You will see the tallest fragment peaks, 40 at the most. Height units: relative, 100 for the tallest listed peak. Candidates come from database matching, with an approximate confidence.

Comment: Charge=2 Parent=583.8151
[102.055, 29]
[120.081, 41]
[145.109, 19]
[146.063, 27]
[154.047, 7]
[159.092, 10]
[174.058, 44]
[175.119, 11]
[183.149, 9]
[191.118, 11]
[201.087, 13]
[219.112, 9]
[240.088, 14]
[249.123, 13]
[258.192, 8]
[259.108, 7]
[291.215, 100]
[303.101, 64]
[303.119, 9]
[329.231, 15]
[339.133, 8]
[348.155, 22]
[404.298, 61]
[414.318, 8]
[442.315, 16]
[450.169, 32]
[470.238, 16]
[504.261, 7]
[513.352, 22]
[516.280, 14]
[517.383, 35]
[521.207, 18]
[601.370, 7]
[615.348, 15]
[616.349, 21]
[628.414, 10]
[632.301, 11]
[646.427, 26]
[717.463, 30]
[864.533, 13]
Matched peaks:
y(1): 291.215
y(2): 404.298
y(3): 517.383
y(4): 646.427
y(5): 717.463
y(6): 864.533
b(1): 174.058
b(2): 303.101
b(3): 450.169
b(4): 521.207
y(4)-H2O: 628.414
a(1): 146.063
internal-FA-CO: 191.118
internal-AE: 201.087
internal-FA: 219.112
internal-EFA: 348.155
immonium E: 102.055
immonium F: 120.081
cleaved tag: 145.109
Candidate sequences: {"[Acetyl]-MEFAELIK[iTRAQ4plex]": 0.99}
Modified residues: acetylation on the N-terminus and an iTRAQ 4-plex tag on K8; Molecular formula: C51[13C]3H87N10[15N]O15S; Theoretical neutral mass: 1165.6175 Da; Error: -1.6 ppm; Matched intensity: 71%; Bond coverage: 7 of 7; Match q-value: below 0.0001; Protein match: Myotubularin-related protein 9 (Mtmr9, Q9Z2D0); Position in protein: 1-8; Protein's organism: Mus musculus; Neutral mass: 1165.616 Da; Residues whose order the peaks leave open: none

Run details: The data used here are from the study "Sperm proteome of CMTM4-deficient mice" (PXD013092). The sample derives from Mus musculus. The sample: material: sperm; itraq mix: Cmtm4 knockout and wild type. Proteins were proteolysed with trypsin. Acquisition was done on Q Exactive.